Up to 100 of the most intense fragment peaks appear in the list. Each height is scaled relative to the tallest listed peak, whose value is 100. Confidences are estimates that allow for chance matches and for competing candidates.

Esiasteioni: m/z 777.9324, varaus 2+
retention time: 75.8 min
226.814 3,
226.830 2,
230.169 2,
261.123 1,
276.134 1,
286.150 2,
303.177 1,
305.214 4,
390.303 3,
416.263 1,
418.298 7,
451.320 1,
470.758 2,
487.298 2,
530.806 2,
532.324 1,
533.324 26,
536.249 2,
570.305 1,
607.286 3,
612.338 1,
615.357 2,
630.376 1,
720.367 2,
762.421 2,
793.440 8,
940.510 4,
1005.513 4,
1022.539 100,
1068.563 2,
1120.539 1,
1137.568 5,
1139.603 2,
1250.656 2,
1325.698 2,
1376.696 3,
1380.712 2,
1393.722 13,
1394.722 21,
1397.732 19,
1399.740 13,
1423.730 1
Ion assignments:
303.18 → y2 +QR
416.26 → y3 +L
487.30 → y4 +A
615.36 → y5 +Q
762.42 → y6 +F
1022.54 → y8 +PY
1137.57 → y9 +D
418.30 → b1 +[+304.2071]-L
533.32 → b2 +D
630.38 → b3 +P
793.44 → b4 +Y
940.51 → b5 +F
1068.56 → b6 +Q
1139.60 → b7 +A
286.15 → y2-17
1005.51 → y8-17
1120.54 → y9-17
390.30 → a1
261.12 → internal PY
276.13 → internal FQ
536.25 → internal PYFQ
607.29 → internal PYFQA
720.37 → internal PYFQAL
305.21 → cleaved tag
Suggested sequence: [+304.2071]-LDPYFQALQR, very strong
PTMs: a TMTpro tag on the N-terminus
Chemical formula: C66[13C]7H112N16[15N]2O19
Error: -1.6 ppm
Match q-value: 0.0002
Organism: Bdellovibrio bacteriovorus
Stretches of unproven order: Q9-R10

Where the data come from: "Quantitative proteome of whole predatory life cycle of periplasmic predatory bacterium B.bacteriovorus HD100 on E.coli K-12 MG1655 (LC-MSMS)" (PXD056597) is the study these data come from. In terms of species, the sample is from Bdellovibrio bacteriovorus HD100. Proteins were proteolysed with trypsin. Mass spectrometer used: Orbitrap Fusion Lumos.